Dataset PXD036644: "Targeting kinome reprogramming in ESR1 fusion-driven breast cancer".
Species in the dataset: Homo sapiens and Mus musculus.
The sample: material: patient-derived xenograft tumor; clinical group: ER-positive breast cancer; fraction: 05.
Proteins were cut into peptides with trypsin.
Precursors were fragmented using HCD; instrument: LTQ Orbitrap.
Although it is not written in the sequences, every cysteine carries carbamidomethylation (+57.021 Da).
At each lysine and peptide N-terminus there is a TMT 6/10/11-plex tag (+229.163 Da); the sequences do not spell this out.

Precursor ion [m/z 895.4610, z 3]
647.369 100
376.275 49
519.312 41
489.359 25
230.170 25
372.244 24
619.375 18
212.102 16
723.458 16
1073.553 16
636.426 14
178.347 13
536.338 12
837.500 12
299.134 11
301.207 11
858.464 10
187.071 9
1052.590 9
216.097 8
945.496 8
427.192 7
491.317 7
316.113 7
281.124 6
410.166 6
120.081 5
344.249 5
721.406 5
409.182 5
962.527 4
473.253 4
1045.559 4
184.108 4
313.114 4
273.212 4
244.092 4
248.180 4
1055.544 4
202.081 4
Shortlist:
1. AAFQPNSQIGEEMSQNSFIK (0.99)
PTMs: only the fixed ones; Formula: C112[13C]8H188N28[15N]2O37S; Calculated mass: 2683.3681 Da; Matched intensity: 89%; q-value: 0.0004; Peptide ends: one end was not made by the enzyme; Residues whose order the peaks leave open: P5-N6, I9-M13, S14-Q15
Fragment matches:
647.37,b4
376.28,y1
519.31,b3
489.36,y2
230.17,cleaved tag
372.24,b2
619.38,a4
212.10,int PN
723.46,y4
1073.55,b8
636.43,y3
837.50,y5
299.13,int PNS
301.21,b1
858.46,b6
187.07,int GE
1052.59,y7
216.10,int SQ
945.50,b7
427.19,int QPNS
491.32,a3
316.11,int GEE
281.12,int PNS-18
120.08,immonium F
344.25,a2
1045.56,a8
184.11,int PN-28
273.21,a1
1055.54,b8-18
202.08,int NS